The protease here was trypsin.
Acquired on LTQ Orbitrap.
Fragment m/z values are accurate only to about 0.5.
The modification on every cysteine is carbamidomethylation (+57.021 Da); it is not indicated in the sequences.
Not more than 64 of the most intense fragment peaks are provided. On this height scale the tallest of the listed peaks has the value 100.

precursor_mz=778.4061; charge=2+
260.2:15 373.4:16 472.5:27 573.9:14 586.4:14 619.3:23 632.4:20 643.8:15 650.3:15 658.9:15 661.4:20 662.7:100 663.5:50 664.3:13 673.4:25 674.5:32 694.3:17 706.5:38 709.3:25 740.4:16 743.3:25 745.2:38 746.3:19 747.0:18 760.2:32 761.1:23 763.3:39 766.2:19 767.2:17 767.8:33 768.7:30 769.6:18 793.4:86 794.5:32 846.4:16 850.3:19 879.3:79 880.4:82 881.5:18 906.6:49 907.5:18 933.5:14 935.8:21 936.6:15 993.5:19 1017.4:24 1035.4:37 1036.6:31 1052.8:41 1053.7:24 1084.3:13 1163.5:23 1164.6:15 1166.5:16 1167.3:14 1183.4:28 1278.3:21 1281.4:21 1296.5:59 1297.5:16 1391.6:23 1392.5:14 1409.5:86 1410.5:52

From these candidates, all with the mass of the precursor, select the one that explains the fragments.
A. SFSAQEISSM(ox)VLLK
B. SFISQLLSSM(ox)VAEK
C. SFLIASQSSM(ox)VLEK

Candidate A.

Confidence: 99%
Peak annotations:
  1409.5 b13
  793.4 y7
  1296.5 b12
  1410.5 b13 isotope
  906.6 y8
  763.3 b7
  706.5 y6
  745.2 b7-18
  1035.4 y9
  794.5 y7 isotope
  1036.6 y9 isotope
  1183.4 b11
  472.5 y4
  1017.4 y9-18
  1391.6 b13-18
  619.3 y5
  1163.5 y10
  661.4 y12^2
  850.3 b8
  907.5 y8 isotope
  1166.5 b11-17
  1297.5 b12 isotope
  373.4 y3
  260.2 y2
  650.3 b6
  1164.6 y10 isotope
  1392.5 b13-18 isotope
  1167.3 b11-17 isotope
  1084.3 b10